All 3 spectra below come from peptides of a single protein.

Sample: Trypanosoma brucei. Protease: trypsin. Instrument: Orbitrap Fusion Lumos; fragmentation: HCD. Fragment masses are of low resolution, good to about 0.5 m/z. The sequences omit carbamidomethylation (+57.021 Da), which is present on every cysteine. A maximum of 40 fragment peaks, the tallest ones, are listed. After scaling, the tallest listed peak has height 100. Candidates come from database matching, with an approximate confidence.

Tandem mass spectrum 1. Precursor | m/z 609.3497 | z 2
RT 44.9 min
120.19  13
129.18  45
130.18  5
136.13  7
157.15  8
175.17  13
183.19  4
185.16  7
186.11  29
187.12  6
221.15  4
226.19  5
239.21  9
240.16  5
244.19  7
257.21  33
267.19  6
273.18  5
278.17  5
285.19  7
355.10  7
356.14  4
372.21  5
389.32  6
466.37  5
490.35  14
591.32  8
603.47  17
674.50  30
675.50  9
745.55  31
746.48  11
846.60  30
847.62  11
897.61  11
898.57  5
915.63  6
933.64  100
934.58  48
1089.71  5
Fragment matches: 175.17: y1; 389.32: y3; 490.35: y4; 603.47: y5; 674.50: y6; 745.55: y7; 846.60: y8; 933.64: y9; 1089.71: y11; 129.18: b2; 186.11: b3; 285.19: b4; 157.15: y1-H2O; 915.63: y9-H2O; 267.19: b4-H2O; 257.21: a4; 675.50: y6 isotope; 746.48: y7 isotope; 847.62: y8 isotope; 934.58: y9 isotope
Ranking:
#1 GAGVSTAALTTLR (prob. 99%)

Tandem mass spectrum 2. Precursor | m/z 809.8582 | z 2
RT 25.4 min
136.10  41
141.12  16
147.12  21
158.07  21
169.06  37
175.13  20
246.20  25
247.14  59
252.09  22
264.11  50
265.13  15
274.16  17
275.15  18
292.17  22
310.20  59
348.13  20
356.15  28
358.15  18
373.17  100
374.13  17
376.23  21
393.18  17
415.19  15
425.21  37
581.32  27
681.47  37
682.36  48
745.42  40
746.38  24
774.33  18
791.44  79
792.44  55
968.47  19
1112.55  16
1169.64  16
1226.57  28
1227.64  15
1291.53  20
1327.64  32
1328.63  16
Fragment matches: 147.12: y1; 310.20: y2; 425.21: y3; 581.32: y5; 682.36: y6; 968.47: y9; 1112.55: y11; 1169.64: y12; 1226.57: y13; 1327.64: y14; 292.17: b2; 393.18: b3; 274.16: b2-H2O; 275.15: b2-NH3; 376.23: b3-NH3; 1291.53: b14-H2O; 264.11: a2; 136.10: immonium Y; 1227.64: y13 isotope; 1328.63: y14 isotope
Ranking:
#1 QYTGGGSGNDTGVDYK (prob. 99%)

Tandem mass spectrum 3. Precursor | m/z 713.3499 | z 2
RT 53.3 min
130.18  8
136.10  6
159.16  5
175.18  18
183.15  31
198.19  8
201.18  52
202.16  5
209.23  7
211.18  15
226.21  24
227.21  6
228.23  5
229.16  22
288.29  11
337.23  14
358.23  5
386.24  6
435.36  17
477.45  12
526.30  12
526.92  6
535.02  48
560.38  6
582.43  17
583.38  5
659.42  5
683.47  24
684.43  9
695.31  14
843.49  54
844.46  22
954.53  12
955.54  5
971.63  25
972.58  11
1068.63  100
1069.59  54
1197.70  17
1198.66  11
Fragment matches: 175.18: y1; 288.29: y2; 435.36: y3; 582.43: y4; 683.47: y5; 843.49: y6; 971.63: y7; 1068.63: y8; 535.02: y8²⁺; 1197.70: y9; 229.16: b2; 358.23: b3; 583.38: b5; 844.46: b7; 954.53: y7-NH3; 477.45: y7-H2O²⁺; 211.18: b2-H2O; 201.18: a2; 684.43: y5 isotope; 955.54: y7-NH3 isotope; 972.58: y7 isotope; 1069.59: y8 isotope; 1198.66: y9 isotope
Ranking:
#1 EVEPQCTFFLR (prob. 99%)

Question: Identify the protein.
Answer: Uncharacterized protein (25N14.160, Q586K1).

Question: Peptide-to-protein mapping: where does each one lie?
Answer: QYTGGGSGNDTGVDYK (345-360), EVEPQCTFFLR (647-657), GAGVSTAALTTLR (694-706).

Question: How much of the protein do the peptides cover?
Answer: Coverage = 40/1039 residues = 4%.